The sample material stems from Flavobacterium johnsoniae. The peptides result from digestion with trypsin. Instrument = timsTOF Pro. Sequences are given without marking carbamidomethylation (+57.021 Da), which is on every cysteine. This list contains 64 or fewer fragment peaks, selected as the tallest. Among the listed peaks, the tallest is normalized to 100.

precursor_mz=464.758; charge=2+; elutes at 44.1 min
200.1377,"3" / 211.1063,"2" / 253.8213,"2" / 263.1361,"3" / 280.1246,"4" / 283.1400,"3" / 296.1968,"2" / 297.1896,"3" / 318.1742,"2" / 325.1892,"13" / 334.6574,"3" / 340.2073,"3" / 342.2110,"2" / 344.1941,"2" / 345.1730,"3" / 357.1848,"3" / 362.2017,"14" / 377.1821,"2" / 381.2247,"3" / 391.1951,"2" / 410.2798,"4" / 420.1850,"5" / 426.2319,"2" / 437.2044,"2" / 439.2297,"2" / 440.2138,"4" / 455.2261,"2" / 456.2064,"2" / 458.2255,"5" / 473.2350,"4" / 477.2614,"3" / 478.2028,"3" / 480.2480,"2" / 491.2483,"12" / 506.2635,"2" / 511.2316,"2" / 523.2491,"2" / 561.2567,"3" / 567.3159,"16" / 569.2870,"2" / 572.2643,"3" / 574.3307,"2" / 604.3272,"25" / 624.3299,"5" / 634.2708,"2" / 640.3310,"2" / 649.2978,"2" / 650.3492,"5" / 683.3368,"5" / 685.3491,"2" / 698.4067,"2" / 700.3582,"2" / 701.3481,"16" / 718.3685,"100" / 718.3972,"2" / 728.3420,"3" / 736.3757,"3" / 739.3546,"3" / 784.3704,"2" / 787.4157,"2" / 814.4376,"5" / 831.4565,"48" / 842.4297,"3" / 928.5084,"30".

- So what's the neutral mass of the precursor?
  927.501 Da, i.e. (m/z − 1.00728) × 2.

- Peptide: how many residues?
  The peptide is 8 residues long.

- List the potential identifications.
  PLNIETNK
Confidence: very strong, 99%

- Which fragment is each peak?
  y3: 362.2017
y4: 491.2483
y5: 604.3272
y6: 718.3685
y7: 831.4565
b3: 325.1892
b5: 567.3159
y3-H2O: 344.1941
y3-NH3: 345.1730
y4-H2O: 473.2350
y6-H2O: 700.3582
y6-NH3: 701.3481
y7-NH3: 814.4376
b6-H2O: 650.3492
a3: 297.1896
precursor: 928.5084
int NIET: 458.2255

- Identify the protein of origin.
  Small ribosomal subunit protein bS18 (rpsR, A5FE76), residues 21 to 28.

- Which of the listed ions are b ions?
  b3 and b5.